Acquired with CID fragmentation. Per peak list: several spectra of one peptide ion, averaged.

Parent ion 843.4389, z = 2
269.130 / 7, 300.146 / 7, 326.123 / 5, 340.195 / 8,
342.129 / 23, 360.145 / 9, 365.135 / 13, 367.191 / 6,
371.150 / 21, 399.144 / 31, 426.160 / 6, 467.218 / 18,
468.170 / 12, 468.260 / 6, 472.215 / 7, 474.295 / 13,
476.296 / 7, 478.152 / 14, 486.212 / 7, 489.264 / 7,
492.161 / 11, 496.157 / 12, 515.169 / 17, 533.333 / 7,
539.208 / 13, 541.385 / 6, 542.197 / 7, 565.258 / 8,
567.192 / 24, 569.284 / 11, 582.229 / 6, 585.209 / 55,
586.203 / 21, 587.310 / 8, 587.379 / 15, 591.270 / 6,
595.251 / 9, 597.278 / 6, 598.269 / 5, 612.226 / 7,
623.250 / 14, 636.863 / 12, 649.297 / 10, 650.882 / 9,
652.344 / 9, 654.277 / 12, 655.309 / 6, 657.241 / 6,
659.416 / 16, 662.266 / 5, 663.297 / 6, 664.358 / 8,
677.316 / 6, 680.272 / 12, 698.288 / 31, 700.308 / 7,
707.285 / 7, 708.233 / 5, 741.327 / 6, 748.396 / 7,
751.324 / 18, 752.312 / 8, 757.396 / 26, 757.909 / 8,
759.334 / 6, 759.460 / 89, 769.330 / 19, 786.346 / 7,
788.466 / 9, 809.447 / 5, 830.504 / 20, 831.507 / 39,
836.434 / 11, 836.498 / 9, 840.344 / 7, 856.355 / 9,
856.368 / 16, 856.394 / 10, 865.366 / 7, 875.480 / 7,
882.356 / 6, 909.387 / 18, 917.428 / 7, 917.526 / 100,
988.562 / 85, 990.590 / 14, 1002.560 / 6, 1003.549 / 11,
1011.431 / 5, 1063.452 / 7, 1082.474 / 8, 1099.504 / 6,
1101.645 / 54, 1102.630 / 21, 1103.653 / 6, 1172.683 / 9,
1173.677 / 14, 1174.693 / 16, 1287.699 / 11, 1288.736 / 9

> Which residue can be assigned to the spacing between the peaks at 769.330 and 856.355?
Here the gap is 87.025, a match for serine (S) with its residue mass of 87.032.

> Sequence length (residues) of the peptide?
17 residues.

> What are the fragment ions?
474.295 y4, 587.379 y5 +L, 759.460 y7 +TA, 830.504 y8 +A, 917.526 y9 +S, 988.562 y10 +A, 1101.645 y11 +L, 1172.683 y12 +A, 1287.699 y13 +D, 757.396 y15^2+ +PE, 399.144 b4, 585.209 b6 +DA, 698.288 b7 +L, 769.330 b8 +A, 856.355 b9 +S, 748.396 y15-H2O^2+, 496.157 b5-H2O, 567.192 b6-H2O, 680.272 b7-H2O, 909.387 b10-H2O, 371.150 a4, 741.327 a8, 300.146 int DAL, 342.129 int PED, 597.278 int PEDALA, 586.203 b6 iso1, 757.909 y15^2+ iso1, 1102.630 y11 iso1

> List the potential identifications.
DGPEDALASATALSVIR, confident

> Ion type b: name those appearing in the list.
b4, b6, b7, b8 and b9.

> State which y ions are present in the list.
y4, y5, y7, y8, y9, y10, y11, y12, y13 and y15.

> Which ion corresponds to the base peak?
m/z 917.526: y9, the last 9 residues (SATALSVIR), charge 1+.